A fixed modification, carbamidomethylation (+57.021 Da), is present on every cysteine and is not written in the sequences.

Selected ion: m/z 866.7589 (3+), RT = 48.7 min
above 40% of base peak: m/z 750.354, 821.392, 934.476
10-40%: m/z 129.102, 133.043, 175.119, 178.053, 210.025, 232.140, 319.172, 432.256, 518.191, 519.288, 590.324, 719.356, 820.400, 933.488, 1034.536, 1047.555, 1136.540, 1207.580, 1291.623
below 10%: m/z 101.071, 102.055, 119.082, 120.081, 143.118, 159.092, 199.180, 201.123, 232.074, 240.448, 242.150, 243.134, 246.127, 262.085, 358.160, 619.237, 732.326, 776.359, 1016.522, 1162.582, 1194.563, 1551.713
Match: KTTTSAETLTCLEDLIACASISGR
How sure: 0.99
PTMs: only the fixed ones | Formula: C106H184N30O41S2 | Explained intensity: 71% | Cleavages seen: 16 of 23 | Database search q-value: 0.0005 | Species: Macrostomum lignano | Precursor neutral mass: 2597.255 Da | Order not fixed by the main ion series: K1-E7, C18-A19
Annotation: Imm-E at 102.055, Imm-C(cam) at 133.043, y1 at 175.119, int(SI) at 201.123, int(AC) at 232.074, y2 at 232.140, int(LE) at 243.134, int(TC) at 262.085, y3 at 319.172, int(LED) at 358.160, y4 at 432.256, int(CLED) at 518.191, y5 at 519.288, b7 at 719.356, y7 at 750.354, b14 2+ at 776.359, b8 at 820.400, y8 at 821.392, b9 at 933.488, y9 at 934.476, b10-H2O at 1016.522, b10 at 1034.536, y10 at 1047.555, y11 at 1162.582, b11 at 1194.563, y12 at 1291.623, b14 at 1551.713

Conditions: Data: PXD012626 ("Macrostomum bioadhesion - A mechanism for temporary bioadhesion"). Organism(s): Macrostomum lignano. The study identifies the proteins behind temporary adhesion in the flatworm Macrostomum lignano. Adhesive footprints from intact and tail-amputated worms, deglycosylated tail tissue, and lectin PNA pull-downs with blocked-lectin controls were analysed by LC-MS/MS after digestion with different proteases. The sample: strain: DV1; material: adhesive footprints. Protein cleavage by trypsin. Mass spectrometer: Q Exactive. Fragmentation method: HCD.